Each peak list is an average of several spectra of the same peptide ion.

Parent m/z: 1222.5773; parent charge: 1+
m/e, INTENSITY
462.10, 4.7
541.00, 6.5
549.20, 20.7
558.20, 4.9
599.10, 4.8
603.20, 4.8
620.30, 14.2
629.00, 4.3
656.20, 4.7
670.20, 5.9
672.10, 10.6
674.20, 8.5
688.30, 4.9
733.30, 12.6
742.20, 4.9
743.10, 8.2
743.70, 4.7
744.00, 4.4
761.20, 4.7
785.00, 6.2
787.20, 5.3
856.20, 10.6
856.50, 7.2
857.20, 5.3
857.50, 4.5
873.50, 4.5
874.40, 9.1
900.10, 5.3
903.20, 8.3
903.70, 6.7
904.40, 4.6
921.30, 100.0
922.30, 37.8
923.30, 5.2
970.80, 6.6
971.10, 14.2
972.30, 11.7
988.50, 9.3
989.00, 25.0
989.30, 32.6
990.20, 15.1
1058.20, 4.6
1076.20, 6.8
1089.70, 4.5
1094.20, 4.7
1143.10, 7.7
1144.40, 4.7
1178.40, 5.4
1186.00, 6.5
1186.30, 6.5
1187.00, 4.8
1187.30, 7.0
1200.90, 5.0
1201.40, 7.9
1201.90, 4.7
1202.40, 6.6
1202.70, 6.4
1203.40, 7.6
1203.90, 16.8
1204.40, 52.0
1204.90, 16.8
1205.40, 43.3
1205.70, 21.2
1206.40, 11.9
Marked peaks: {"549.20": "y5", "620.30": "y6", "921.30": "y9", "674.20": "b6", "874.40": "b8", "989.30": "b9", "743.10": "b7-H2O", "856.20": "b8-H2O", "733.30": "y7 or a7", "1204.40": "precursor-H2O", "922.30": "y9 isotope", "990.20": "b9 isotope"}
Putative IDs: {"WDGMLASLDSK": 0.99}
Formula: C53H83N13O18S; Theoretical neutral mass: 1221.5700 Da; Bond coverage: 5 of 10; Protein: L-cystine-binding protein TcyJ (tcyJ, P0AEM9); Protein's organism: Escherichia coli

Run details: In terms of species, the sample is from Escherichia coli. Dissociation method: CID. Fragment tolerance: 0.5 m/z.